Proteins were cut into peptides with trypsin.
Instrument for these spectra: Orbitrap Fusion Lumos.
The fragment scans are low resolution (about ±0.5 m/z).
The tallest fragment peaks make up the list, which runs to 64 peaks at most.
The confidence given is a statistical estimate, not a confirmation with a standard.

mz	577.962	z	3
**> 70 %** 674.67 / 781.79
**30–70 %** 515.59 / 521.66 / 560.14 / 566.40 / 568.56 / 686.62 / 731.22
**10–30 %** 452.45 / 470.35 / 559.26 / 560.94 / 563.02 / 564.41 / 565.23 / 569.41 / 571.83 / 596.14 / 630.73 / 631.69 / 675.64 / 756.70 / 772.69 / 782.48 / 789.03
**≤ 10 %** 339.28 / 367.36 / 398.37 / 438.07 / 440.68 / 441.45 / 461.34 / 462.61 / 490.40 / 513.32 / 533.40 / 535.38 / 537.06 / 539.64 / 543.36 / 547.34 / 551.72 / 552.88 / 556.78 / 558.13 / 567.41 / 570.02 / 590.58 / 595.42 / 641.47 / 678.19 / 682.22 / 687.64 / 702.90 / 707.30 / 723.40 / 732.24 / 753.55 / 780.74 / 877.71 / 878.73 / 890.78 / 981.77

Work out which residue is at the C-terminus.
Residue: arginine (R).

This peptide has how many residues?
Residues: 16.

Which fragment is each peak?
461.34 -> y4 | 753.55 -> y6 | 560.14 -> y9(2+) | 595.42 -> y10(2+) | 630.73 -> y11(2+) | 674.67 -> y12(2+) | 731.22 -> y13(2+) | 781.79 -> y14(2+) | 521.66 -> y14(3+) | 543.36 -> b6 | 490.40 -> b10(2+) | 571.83 -> b11(2+) | 686.62 -> b13(2+) | 563.02 -> b11-H2O(2+)

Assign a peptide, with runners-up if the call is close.
GITISAAHVEYETANR - 0.99

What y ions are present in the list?
y4, y6, y9, y10, y11, y12, y13 and y14.

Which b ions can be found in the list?
b6, b10, b11 and b13.

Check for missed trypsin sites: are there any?
The peptide contains none.

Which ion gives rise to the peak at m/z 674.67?
The peak at m/z 674.67 comes from y12(2+), that is, the last 12 residues (SAAHVEYETANR), charge 2+.